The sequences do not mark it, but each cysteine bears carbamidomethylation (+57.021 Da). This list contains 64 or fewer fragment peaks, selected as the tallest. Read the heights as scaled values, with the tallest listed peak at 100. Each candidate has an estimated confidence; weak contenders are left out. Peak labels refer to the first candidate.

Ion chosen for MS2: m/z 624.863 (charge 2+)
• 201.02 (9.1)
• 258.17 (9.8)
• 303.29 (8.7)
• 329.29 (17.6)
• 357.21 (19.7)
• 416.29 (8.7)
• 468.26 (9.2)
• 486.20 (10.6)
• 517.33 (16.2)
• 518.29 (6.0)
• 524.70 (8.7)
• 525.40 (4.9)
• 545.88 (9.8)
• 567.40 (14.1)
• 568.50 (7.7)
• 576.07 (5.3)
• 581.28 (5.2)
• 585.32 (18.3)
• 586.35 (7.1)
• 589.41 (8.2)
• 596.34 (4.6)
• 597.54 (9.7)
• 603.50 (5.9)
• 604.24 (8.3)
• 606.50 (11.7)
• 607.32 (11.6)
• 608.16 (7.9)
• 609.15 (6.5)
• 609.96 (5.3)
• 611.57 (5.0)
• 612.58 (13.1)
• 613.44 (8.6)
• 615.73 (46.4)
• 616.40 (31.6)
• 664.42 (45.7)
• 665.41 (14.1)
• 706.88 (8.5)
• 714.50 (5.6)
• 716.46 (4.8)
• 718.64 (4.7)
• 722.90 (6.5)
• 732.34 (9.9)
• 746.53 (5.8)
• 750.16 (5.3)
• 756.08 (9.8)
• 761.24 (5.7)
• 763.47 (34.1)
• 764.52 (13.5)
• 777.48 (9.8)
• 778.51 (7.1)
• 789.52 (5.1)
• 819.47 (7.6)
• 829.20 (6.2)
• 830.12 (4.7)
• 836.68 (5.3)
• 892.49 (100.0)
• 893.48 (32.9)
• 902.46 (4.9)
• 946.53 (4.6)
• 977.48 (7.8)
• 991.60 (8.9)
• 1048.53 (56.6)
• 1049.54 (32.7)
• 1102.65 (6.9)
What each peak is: b2 at 201.02 | b3 at 258.17 | y3 at 303.29 | a4 at 329.29 | b4 at 357.21 | y4 at 416.29 | b5-H2O at 468.26 | b5 at 486.20 | y5 at 517.33 | y5 isotope at 518.29 | b6-H2O at 567.40 | y11^2+ at 581.28 | b6 at 585.32 | b6 isotope at 586.35 | precursor-H2O^2+ at 615.73 | y6 at 664.42 | y6 isotope at 665.41 | b7-H2O at 714.50 | b7 at 732.34 | y7-NH3 at 746.53 | y7 at 763.47 | y7 isotope at 764.52 | y8 at 892.49 | y8 isotope at 893.48 | b9 at 946.53 | y9 at 991.60 | y10 at 1048.53 | y10 isotope at 1049.54 | b11 at 1102.65
Assignment: SLGVEVFTLGVK
How sure: 95%
Other possibilities: SLGVEVFTIGVK, probability 5%
PTMs: none; Elemental formula: C58H97N13O17; Theoretical neutral mass: 1247.7125 Da; Bond coverage: 10 of 11; Measured neutral mass: 1247.711 Da; Residues whose order the peaks leave open: G10-V11

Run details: Sample: Magallana gigas. Conditions of this sample: material: gill mitochondria; extract: phosphoprotein-enriched mitochondrial proteins. Enzyme: trypsin. Fragment m/z values are accurate only to about 0.5.